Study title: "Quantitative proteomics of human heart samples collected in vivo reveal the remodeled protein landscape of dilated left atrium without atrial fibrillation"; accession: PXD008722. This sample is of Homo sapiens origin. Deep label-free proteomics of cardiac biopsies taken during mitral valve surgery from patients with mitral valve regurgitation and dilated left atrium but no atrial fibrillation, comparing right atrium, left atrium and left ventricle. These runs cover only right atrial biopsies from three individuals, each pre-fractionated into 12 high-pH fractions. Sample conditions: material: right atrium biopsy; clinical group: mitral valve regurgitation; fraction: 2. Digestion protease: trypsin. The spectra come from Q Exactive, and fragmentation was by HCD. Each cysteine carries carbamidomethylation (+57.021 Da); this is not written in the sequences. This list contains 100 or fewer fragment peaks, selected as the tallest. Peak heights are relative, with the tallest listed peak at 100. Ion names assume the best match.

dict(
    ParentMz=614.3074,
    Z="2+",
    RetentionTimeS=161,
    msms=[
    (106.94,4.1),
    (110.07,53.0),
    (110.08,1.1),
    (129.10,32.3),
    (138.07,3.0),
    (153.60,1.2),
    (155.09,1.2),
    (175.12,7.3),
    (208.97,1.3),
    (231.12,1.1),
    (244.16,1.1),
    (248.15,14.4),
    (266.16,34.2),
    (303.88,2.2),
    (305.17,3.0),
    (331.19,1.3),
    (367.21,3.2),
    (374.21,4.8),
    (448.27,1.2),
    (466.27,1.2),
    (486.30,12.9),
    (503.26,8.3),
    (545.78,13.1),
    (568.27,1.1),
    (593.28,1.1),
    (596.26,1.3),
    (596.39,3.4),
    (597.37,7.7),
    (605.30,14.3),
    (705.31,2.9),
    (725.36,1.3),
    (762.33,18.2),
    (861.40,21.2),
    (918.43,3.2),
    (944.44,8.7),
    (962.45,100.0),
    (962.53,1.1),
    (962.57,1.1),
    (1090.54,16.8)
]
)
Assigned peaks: immonium H = 110.07, y1 = 175.12, b2-H2O = 248.15, b2 = 266.16, b3 = 367.21, y3 = 374.21, b4-H2O = 448.27, b4 = 466.27, y4 = 503.26, y10^2 = 545.78, precursor-H2O^2 = 605.30, y6 = 705.31, b7 = 725.36, y7 = 762.33, y8 = 861.40, y9-H2O = 944.44, y9 = 962.45, y10 = 1090.54
Plausible peptides: {"HKTVGSDEAQR": "99%"}
Modifications: none
Elemental formula: C49H82N18O19
Calculated monoisotopic mass: 1226.6004 Da
Precursor mass error: -0.1 ppm
Explained intensity: 79%
Cleavages seen: 8 of 10
Protein match: Succinate dehydrogenase assembly factor 3, mitochondrial (SDHAF3, Q9NRP4)
Location: 42-52
Taxon: Homo sapiens
Neutral mass: 1226.600 Da